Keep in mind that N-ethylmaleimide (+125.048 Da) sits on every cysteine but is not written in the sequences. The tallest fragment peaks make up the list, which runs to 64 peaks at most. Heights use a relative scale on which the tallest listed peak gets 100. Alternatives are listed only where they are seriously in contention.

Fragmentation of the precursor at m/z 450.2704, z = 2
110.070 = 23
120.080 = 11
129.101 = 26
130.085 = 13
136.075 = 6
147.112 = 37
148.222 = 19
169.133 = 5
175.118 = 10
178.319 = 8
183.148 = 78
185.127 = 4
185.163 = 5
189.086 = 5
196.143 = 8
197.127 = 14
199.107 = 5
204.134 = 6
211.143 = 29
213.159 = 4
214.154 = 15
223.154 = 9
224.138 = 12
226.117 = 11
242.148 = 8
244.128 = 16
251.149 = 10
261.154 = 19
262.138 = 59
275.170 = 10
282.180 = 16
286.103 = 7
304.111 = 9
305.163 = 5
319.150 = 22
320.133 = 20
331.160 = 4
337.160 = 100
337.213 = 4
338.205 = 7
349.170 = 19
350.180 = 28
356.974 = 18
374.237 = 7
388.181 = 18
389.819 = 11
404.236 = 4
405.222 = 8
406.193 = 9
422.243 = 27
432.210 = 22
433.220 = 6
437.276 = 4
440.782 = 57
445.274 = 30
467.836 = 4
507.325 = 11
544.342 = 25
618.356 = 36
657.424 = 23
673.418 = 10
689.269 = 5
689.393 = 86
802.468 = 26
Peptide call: PIAPVFAGK
Certainty: near certain, 99%
Not ruled out: none found
Mods: none; Error: -1.5 ppm; Matched intensity: 36%
Peak annotations:
* 120.080 = imm. F
* 129.101 = y1-H2O
* 130.085 = y1-NH3
* 147.112 = y1
* 183.148 = a2
* 204.134 = y2
* 211.143 = b2
* 261.154 = y5 2+
* 275.170 = y3
* 282.180 = b3
* 422.243 = y4
* 618.356 = y6
* 689.393 = y7
* 802.468 = y8

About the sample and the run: The study covers Yarrowia lipolytica and Rhodotorula toruloides. Sample details: strain: IFO0880; material: cells; method: label-free data-dependent acquisition, Orbitrap Fusion Lumos. Enzymatic digestion was performed using trypsin. Fragmented using HCD.